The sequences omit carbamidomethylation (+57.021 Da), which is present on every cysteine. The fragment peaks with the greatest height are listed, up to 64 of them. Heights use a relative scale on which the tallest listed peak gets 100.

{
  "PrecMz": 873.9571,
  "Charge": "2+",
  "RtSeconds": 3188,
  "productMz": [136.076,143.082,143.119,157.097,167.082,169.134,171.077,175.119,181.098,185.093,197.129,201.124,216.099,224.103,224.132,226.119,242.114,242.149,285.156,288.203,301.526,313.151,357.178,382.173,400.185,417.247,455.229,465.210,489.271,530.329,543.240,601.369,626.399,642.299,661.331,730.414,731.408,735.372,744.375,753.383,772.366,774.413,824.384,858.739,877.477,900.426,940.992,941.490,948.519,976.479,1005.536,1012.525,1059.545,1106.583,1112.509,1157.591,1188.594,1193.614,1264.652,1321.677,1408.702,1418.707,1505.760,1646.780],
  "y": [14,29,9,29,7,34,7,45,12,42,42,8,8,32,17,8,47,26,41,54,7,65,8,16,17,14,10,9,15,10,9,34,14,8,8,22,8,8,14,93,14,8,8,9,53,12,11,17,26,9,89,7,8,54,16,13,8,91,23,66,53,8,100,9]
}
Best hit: AAVPSGASTGAFEALELR - leaning, 70%; else AAVPSGASTGAFEAIELR - doubtful, 25%
I/L variants: identical fragment masses.
Precursor neutral mass: 1745.900 Da
Matched peaks under the best match:
b(2): 143.082
int(PS-CO): 157.097
int(PS-H2O): 167.082
int(VP-CO): 169.134
y(1): 175.119
int(PS): 185.093
int(VP): 197.129
int(SGA): 216.099
int(PSG-H2O): 224.103
int(PSG): 242.114
b(3): 242.149
y(2): 288.203
int(PSGA): 313.151
int(PSGAS): 400.185
y(3): 417.247
y(4): 530.329
y(5): 601.369
y(6): 730.414
y(15)-H2O++: 744.375
y(15)++: 753.383
y(7): 877.477
y(8): 948.519
y(9): 1005.536
y(10): 1106.583
y(11): 1193.614
y(12): 1264.652
y(13): 1321.677
y(14): 1408.702
y(15): 1505.760

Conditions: Source organism: Streptomyces peucetius subsp. caesius. Digestion was done with trypsin. Instrument: Q Exactive HF; fragmentation: HCD.